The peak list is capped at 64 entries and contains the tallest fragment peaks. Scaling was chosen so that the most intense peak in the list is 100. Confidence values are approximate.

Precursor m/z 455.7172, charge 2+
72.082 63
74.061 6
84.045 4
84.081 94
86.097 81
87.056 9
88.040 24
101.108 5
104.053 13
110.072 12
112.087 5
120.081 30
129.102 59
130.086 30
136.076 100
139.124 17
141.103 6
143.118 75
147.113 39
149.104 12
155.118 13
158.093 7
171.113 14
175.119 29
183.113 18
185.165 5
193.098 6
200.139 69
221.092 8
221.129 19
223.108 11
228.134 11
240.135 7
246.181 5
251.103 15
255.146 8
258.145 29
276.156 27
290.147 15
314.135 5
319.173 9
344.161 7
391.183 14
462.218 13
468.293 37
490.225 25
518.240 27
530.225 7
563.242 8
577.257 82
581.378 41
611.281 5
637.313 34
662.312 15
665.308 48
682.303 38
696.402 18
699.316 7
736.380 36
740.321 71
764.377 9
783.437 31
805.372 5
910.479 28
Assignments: 136.076 is Imm-Y, 577.257 is y5, 86.097 is Imm-L/I, 143.118 is a2, 740.321 is y6, 175.119 is y1, 490.225 is y4, 88.040 is Imm-D, 290.147 is y2, 171.113 is b2, 158.093 is y1-NH3, 112.087 is Imm-R-NH3, 84.045 is Imm-E-H2O
Candidates, best first:
1) GIYSAEDR - very high, 98%
Monoisotopic mass: 909.4192 Da
Precursor mass error: +0.7 ppm
Bond coverage: 5 of 7
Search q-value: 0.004
Measured neutral mass: 909.420 Da
Peptide ends: one end was not made by the enzyme
Residues the ladder does not order: G1-I2, A5-E6

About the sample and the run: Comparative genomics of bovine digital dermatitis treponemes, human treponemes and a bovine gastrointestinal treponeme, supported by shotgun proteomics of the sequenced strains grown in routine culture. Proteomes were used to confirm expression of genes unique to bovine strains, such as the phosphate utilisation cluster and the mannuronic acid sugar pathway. Conditions of this sample: organism: Treponema phagedenis; material: cell pellet. Proteins were subjected to digestion with trypsin. Spectra were acquired on Q Exactive.